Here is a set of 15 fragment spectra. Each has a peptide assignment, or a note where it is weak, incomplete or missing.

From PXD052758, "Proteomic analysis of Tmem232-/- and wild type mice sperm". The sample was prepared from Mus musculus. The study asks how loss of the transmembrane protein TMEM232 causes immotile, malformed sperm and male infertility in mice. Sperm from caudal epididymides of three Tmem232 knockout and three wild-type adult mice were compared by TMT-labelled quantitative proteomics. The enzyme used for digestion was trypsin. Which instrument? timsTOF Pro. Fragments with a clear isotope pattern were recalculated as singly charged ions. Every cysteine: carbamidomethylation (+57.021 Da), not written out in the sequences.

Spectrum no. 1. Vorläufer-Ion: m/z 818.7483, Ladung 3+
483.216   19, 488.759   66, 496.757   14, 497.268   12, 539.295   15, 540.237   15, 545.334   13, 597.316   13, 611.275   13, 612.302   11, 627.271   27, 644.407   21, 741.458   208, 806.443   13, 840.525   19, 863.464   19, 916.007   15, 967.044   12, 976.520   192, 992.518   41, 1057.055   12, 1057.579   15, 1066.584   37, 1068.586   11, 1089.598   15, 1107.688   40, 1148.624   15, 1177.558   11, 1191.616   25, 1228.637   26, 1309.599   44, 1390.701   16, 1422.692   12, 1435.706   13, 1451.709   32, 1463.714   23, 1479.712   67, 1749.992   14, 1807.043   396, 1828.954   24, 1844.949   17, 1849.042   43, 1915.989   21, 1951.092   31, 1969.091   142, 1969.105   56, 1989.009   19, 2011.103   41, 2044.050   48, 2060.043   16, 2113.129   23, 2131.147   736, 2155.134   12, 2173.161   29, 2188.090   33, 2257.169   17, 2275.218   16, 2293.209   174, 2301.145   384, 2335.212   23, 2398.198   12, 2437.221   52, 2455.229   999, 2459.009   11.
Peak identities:
483.22,b6
488.76,y10++
539.30,y5
540.24,b7
627.27,b8
806.44,y8
863.46,y9
976.52,y10
1089.60,y11
1177.56,b14-NH3
Match: GPP(ox)GSAGSPGKDGLNGLP(ox)GPIGPP(ox)GPR (0.30)

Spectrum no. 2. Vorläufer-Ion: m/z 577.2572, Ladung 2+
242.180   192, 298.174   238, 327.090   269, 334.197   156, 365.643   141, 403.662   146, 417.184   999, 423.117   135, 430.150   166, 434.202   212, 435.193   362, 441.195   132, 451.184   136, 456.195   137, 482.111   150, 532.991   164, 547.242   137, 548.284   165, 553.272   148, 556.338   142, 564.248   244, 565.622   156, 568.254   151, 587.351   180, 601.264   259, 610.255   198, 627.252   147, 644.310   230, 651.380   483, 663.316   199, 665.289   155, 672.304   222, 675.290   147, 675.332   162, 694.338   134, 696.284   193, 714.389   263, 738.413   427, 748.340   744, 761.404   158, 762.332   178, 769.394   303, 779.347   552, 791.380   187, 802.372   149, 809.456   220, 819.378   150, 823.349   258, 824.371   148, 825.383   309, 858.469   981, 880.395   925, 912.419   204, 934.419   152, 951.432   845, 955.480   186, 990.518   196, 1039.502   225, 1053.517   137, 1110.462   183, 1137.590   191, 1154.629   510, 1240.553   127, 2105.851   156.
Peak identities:
417.18,y3
568.25,precursor-H2O++
675.29,y5-NH3
779.35,y6
880.40,y7
951.43,y8
Match: AMATSQFHFN (0.99)
Monoisotopic mass: 1152.5022 Da; Mass error: -2.1 ppm

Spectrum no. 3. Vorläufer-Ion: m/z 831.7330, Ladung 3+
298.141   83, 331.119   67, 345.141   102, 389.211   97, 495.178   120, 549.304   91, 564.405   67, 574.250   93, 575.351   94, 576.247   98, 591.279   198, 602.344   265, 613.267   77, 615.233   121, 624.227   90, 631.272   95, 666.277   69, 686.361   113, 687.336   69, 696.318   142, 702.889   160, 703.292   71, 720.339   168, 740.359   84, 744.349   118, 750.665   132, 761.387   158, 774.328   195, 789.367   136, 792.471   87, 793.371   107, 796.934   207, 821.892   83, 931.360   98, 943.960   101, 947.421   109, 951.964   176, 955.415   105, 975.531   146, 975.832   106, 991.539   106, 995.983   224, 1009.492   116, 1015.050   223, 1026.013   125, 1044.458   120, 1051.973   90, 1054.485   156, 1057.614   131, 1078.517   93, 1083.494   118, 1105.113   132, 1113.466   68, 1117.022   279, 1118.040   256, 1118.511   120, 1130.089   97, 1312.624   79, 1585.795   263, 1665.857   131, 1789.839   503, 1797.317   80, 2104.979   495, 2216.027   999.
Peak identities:
389.21,b3
574.25,b5-NH3
591.28,b5
602.34,y5
686.36,b6-H2O
687.34,b6-NH3
793.37,y13++
821.89,y14++
951.96,y16++
1044.46,y18-NH3++
1078.52,y9
1117.02,y19++
1312.62,y11
1789.84,y15
2104.98,y18
2216.03,y19-NH3
Match: FIQDSIFGLCPHMTEDNKDLI (0.90)
Monoisotopic mass: 2492.1716 Da; Mass error: +2.2 ppm; Source protein: Protein disulfide-isomerase A3 (Pdia3, P27773); Organism: Mus musculus

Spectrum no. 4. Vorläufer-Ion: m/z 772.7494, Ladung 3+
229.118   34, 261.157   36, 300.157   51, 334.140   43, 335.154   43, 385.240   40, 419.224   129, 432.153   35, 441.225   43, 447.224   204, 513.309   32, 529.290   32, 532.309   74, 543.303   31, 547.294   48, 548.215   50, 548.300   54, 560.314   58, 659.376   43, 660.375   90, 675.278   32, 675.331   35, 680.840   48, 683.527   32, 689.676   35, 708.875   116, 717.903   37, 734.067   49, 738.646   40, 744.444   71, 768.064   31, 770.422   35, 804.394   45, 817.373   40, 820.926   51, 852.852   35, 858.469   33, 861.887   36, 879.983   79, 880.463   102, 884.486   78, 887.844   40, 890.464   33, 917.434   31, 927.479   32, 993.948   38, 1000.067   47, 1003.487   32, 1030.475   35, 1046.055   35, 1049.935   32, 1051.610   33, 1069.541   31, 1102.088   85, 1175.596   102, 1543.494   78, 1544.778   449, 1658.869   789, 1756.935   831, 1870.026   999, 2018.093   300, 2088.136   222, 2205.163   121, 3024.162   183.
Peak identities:
229.12,b2
300.16,b3
334.14,internal DAF
432.15,internal CN(deam)GV
447.22,b4
560.31,b5
659.38,b6
820.93,y14-NH3++
858.47,y8
1102.09,y19++
1544.78,y13
1756.94,y15
1870.03,y16
2088.14,y18
Match: LDAFLVLEQLRCN(deam)GVLEGIR (0.55); alternatively LDAFLVLEQLRCNGVLEGIR(cit) (0.05)

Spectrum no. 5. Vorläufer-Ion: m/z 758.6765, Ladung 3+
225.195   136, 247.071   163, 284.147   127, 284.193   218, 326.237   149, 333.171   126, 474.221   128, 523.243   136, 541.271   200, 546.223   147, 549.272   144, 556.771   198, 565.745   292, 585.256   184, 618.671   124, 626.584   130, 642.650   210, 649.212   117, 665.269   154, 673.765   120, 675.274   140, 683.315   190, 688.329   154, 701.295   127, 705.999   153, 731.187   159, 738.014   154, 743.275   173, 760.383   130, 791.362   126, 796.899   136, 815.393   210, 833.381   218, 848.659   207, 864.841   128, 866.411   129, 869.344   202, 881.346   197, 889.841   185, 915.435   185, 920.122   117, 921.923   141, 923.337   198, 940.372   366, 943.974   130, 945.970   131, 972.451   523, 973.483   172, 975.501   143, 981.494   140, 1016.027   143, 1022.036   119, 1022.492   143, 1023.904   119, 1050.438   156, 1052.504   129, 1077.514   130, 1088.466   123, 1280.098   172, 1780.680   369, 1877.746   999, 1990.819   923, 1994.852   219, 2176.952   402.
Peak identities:
284.19,b3
333.17,y3
541.27,y5
701.30,y6
881.35,y16-NH3++
889.84,y16++
915.44,y8
972.45,y9
1877.75,y17
1990.82,y18
1994.85,b19-H2O
Match: VAILVDDM(ox)ADT(-h2o)CGTICHAADK (0.10); alternatively VAILVDDM(ox)AD(-h2o)TCGTICHAADK (0.10); alternatively VAILVDD(-h2o)M(ox)ADTCGTICHAADK (0.10); alternatively VAILVD(-h2o)DM(ox)ADTCGTICHAADK (0.10)

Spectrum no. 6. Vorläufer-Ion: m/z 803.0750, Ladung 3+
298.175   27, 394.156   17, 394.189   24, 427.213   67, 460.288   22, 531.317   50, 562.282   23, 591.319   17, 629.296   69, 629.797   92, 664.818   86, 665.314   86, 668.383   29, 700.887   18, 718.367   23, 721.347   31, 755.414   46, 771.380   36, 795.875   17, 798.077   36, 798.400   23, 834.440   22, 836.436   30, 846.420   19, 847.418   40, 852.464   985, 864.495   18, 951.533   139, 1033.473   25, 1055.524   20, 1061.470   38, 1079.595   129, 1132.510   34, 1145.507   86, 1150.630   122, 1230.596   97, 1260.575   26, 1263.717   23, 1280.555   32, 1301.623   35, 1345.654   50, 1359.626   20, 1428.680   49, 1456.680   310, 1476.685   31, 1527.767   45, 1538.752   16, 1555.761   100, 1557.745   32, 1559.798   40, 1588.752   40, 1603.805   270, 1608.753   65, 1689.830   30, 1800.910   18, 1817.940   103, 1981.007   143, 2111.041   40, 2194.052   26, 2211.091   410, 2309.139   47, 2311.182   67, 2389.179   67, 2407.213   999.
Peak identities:
298.18,b3
427.21,b4
460.29,y4
531.32,y5
591.32,internal PSHAVV
629.30,b10++
629.80,b10++ iso1
664.82,b11++
665.31,b11++ iso1
668.38,y6
700.89,y13++
718.37,b6
755.41,y7
847.42,b7
852.46,y8
951.53,y9
1055.52,y18++
1079.60,y10
1150.63,y11
1263.72,y12
1428.68,a12
1456.68,b12
1527.77,a13
1555.76,b13
1689.83,y15
1800.91,y16-NH3
1817.94,y16
1981.01,y17
2194.05,y19-NH3
2211.09,y19
2407.21,precursor
Match: PVTEYKECHLAQVPSHAVVSR (0.99)
Monoisotopic mass: 2406.2114 Da; Mass error: -3.4 ppm; Source protein: Lactotransferrin (Ltf, P08071); Organism: Mus musculus

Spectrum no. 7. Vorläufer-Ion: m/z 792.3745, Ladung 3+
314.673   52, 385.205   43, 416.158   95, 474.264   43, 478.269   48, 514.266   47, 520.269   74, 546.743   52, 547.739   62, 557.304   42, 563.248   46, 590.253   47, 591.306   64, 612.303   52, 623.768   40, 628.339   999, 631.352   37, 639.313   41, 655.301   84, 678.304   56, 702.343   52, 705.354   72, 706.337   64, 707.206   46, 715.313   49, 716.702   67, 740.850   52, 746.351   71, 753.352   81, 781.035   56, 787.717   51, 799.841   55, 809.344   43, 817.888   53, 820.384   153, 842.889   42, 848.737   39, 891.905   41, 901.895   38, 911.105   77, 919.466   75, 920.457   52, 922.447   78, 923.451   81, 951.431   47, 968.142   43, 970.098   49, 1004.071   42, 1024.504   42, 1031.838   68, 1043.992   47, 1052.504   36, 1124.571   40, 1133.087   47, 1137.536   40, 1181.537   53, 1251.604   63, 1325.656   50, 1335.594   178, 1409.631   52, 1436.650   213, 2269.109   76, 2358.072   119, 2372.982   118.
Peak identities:
314.67,y6++
474.26,y4
514.27,y5-NH3
520.27,b4
591.31,b5
628.34,y6
705.35,b6
820.38,b7
919.47,b8
922.45,y8
923.45,y8 iso1
951.43,b18++
1137.54,b10
1335.59,b13-NH3
1436.65,b14-NH3
Match: KDLYANN(deam)VMSGGTTMYPGIADR (0.55); alternatively KDLYAN(deam)NVMSGGTTMYPGIADR (0.30)
Source protein: Actin, alpha skeletal muscle (Acta1, P68134); Organism: Mus musculus

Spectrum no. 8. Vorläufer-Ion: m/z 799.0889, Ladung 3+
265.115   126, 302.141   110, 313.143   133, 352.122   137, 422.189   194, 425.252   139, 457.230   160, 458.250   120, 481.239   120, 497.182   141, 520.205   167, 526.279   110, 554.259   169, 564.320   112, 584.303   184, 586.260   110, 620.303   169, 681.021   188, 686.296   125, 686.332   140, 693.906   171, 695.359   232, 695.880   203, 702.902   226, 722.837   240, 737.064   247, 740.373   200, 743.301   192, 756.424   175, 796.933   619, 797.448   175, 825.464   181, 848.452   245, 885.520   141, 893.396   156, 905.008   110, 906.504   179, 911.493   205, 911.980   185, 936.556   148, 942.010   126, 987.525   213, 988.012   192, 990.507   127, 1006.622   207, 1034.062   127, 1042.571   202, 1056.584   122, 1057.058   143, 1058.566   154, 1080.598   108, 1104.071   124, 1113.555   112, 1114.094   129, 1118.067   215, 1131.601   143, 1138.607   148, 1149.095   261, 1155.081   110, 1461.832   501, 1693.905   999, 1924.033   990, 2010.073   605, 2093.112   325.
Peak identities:
425.25,y4-NH3
693.91,y15-H2O++
702.90,y15++
740.37,b15-H2O++
756.42,y8
796.93,y17++
911.49,y19++
1104.07,y23-H2O++
1461.83,y16
1693.91,y18
2010.07,y21
2093.11,y22-H2O
Match: VANTSTQTMGPR(me)PAAAAAAATPAVR (0.40)

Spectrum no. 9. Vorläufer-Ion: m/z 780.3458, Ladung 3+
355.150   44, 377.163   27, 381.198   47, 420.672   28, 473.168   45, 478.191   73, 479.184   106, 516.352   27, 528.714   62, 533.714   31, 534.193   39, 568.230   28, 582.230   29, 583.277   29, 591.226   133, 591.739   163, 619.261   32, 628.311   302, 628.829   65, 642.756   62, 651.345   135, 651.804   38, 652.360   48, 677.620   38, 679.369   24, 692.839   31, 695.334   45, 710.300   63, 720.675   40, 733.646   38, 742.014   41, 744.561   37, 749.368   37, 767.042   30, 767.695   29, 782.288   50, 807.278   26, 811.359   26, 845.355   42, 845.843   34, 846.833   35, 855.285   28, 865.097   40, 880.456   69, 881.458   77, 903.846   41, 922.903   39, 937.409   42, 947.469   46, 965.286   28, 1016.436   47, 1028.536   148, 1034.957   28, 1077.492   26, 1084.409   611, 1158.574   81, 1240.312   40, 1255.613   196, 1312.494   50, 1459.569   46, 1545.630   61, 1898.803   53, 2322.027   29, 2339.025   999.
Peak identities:
355.15,b6++
420.67,b7++
473.17,internal MDEP
478.19,b8++
534.19,b9-NH3++
582.23,b10-H2O++
591.23,b10++
628.31,y10++
651.35,y5
692.84,y11++
880.46,y7
881.46,y7 iso1
937.41,y15++
1084.41,b9
1158.57,y9
1255.61,y10
1312.49,b11
1459.57,b12
1898.80,b16
2339.03,precursor
Match: RN(deam)GHNEMDEPMFTQPLMYK (0.95)
Monoisotopic mass: 2338.0181 Da; Mass error: -1.1 ppm; Source protein: 2-oxoglutarate dehydrogenase complex component E1 (Ogdh, Q60597); Organism: Mus musculus

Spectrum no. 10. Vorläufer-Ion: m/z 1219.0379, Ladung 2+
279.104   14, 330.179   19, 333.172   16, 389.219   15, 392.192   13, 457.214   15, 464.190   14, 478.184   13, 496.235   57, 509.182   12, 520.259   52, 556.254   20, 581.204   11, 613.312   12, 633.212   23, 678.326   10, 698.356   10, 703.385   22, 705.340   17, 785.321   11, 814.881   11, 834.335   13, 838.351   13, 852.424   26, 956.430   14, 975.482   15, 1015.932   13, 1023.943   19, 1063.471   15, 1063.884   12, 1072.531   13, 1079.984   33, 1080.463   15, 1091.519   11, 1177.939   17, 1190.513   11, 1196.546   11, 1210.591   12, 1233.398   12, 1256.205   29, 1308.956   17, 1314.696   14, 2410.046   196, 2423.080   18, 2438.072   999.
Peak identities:
333.17,y3
496.24,y4
520.26,b4
1079.98,y21++
1080.46,b10-NH3
Match: FMIQGGDFSNQN(deam)GTGGESIYGEK (0.40); alternatively FMIQGGDFSN(deam)QNGTGGESIYGEK (0.10); alternatively FMIQGGDFSNQNGTGGESIYGEK at M+1 (0.05)

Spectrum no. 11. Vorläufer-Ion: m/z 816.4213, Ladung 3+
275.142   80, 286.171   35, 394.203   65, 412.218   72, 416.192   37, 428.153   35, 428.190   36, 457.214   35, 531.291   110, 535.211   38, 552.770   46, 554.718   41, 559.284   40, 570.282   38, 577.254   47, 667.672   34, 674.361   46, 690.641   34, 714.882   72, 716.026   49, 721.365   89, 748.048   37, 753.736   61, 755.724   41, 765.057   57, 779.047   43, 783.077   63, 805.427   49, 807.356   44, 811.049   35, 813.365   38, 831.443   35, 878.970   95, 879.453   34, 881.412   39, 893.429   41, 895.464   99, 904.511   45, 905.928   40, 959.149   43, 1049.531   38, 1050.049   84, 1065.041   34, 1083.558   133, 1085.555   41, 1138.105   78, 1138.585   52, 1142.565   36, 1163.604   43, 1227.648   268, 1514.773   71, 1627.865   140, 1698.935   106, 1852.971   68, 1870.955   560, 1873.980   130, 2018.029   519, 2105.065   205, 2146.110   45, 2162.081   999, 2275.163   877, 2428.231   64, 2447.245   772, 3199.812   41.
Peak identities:
286.17,b3
412.22,b5-H2O
559.28,b6-H2O
721.37,y21+++
805.43,y15-H2O++
1138.11,y22++
1142.57,b23-NH3++
1227.65,y11
1514.77,y14
1627.87,y15
1698.94,y16
1852.97,y18-H2O
1870.96,y18
2018.03,y19
2105.07,y20
2162.08,y21
2275.16,y22
2447.25,precursor
Match: TAIGSFN(deam)GALSTVPVHEM(ox)GTTVIK (0.65); alternatively TAIGSFN(deam)GALSTVP(ox)VHEMGTTVIK (0.10)

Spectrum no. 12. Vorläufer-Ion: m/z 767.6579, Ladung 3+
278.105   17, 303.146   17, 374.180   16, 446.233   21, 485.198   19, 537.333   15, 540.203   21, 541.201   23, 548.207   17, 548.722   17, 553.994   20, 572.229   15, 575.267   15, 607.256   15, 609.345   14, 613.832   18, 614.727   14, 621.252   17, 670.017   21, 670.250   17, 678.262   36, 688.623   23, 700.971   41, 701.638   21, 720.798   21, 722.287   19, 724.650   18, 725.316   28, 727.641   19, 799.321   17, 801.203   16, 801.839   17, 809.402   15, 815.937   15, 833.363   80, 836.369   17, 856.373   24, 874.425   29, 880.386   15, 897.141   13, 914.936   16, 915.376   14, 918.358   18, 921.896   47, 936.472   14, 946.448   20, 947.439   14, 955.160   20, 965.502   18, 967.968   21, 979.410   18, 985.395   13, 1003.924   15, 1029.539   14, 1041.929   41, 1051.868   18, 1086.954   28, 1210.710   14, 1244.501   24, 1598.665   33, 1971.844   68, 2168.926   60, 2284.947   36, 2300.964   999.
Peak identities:
303.15,a3
446.23,y4
572.23,b5-H2O
575.27,y5
621.25,y10++
833.36,y7
856.37,y14++
921.90,y15++
946.45,y8
1598.67,y13
2300.96,precursor
Match: MAQQMLDLEEQLEEEEAAR with a calcium ion in place of two protons (+37.947 Da) (unlocalised) (0.40)

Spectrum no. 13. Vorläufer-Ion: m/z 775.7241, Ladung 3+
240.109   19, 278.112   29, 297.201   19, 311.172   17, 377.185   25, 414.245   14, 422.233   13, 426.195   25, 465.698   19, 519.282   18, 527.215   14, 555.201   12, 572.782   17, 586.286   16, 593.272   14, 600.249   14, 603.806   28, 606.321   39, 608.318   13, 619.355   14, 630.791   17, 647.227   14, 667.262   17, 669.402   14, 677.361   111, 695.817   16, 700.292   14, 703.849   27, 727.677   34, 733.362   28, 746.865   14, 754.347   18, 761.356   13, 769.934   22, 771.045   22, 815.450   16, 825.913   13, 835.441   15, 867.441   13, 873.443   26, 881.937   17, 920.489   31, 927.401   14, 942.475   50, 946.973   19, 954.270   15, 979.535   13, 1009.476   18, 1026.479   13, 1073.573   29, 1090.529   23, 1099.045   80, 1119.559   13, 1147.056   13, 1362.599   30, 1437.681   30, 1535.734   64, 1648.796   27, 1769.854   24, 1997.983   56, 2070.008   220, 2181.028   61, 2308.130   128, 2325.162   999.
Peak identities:
311.17,b3-NH3
414.25,y4-H2O
426.20,b4-NH3
519.28,y5
603.81,b10++
606.32,y6
608.32,y12-NH3++
677.36,y7
703.85,b12++
942.48,b8
1026.48,y19-NH3++
1090.53,y20-NH3++
1099.05,y20++
1119.56,y11
1535.73,b13
1648.80,b14
1769.85,y16
1997.98,y18
2325.16,precursor
Match: KQADLEKEELAEELASSLSGR and a sodium ion in place of a proton (+21.982 Da), position not fixed by the fragments (0.90)
Source protein: Myosin-11 (Myh11, O08638); Organism: Mus musculus

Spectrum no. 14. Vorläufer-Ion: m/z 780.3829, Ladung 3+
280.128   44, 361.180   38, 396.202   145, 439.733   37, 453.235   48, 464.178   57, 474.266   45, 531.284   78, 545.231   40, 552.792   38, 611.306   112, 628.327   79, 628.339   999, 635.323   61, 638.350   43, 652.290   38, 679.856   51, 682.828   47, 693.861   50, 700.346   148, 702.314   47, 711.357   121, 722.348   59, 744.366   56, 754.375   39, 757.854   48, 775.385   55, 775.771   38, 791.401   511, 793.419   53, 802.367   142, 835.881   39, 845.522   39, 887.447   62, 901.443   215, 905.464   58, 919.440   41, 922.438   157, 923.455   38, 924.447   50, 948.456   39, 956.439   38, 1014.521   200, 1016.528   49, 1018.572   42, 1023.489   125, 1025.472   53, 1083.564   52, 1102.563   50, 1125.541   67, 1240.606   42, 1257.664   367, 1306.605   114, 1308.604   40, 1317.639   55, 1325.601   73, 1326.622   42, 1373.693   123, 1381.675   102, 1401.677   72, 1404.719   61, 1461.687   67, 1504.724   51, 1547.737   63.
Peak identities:
361.18,y3
396.20,y7++
474.27,y4
531.28,y5
611.31,y6-NH3
628.34,y6
700.35,b14-H2O++
791.40,y7
802.37,b7
901.44,b8
922.44,y8
1014.52,b9
1023.49,y9
1325.60,y13
Match: KDLYAN(-nh3)NVLSGGTTMYPGIADR (0.20); alternatively KDLYANN(-nh3)VLSGGTTMYPGIADR (0.20)

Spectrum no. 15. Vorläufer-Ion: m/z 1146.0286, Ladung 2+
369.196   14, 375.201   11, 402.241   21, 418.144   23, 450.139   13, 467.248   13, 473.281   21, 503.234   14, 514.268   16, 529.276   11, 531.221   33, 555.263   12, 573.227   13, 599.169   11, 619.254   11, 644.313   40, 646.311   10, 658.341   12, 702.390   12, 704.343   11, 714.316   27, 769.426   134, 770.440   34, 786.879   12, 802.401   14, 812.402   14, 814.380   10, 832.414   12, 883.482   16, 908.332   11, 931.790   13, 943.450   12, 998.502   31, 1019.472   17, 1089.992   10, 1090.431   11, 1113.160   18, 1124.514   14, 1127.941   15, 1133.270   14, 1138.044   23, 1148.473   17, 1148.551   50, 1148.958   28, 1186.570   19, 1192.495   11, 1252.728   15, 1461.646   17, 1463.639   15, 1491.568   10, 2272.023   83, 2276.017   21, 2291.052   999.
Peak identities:
402.24,y3
418.14,b3
473.28,y4
531.22,b4
644.31,b5
714.32,b6-NH3
769.43,y7
812.40,b7-H2O
883.48,y8
998.50,y9
1186.57,y11
1192.50,b10
1461.65,y13
Match: CQEILSVDCSTN(deam)NPAQANLR (0.80); alternatively CQEILSVDCSTNN(deam)PAQANLR (0.15)
Source protein: Clusterin (Clu, Q06890); Organism: Mus musculus